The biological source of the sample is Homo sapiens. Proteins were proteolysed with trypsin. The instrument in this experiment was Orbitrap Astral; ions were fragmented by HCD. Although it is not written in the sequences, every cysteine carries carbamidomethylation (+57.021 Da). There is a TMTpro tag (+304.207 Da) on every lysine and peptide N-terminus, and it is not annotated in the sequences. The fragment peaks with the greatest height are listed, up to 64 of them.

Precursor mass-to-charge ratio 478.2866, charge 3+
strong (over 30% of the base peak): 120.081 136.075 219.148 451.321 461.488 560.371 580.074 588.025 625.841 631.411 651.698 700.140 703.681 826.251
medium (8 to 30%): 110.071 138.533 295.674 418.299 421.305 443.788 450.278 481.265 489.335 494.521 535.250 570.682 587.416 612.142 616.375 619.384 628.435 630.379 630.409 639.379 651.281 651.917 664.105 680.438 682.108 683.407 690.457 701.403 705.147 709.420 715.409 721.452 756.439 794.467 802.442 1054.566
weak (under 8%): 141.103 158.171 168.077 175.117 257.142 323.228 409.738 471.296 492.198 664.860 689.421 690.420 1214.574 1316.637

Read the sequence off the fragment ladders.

The precursor m/z of 478.2866 at charge 3+ translates to a neutral mass of 1431.838 Da.

Start at 19.018 (water plus a proton) and follow the y series from the C-terminus:
y1 451.321: +432.303 = K(+304.21)
y3 639.379: +188.058 = a gap consistent with G + M
y4 802.442: +163.063 = Y
The whole peptide (MH+) lies 630.40 above the last y ion, matching residues left unassigned

Series: b; read from: N-terminus; start: a proton (1.007):
b1 418.299: +417.292 = L/I with the terminal +304.21
b2 489.335: +71.036 = A
b3 560.371: +71.036 = A
b4 631.411: +71.040 = A
b5 794.467: +163.056 = Y
From the last b ion to the whole peptide (MH+, less water): 620.37 = residues left unassigned

The steps fix LAAAY<188.058>K, where a mass stands for residues that they leave open. L stands for leucine or isoleucine, which have the same mass.

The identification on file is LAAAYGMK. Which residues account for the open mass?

188.058 = GM (calculated 188.062)
Its calculated mass is 1431.841 Da, and the precursor gives 1431.838.

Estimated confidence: high
Marked peaks: 136.075 (immonium Y), 418.299 (b1), 451.321 (y1), 489.335 (b2), 560.371 (b3), 631.411 (b4), 639.379 (y3), 794.467 (b5), 802.442 (y4)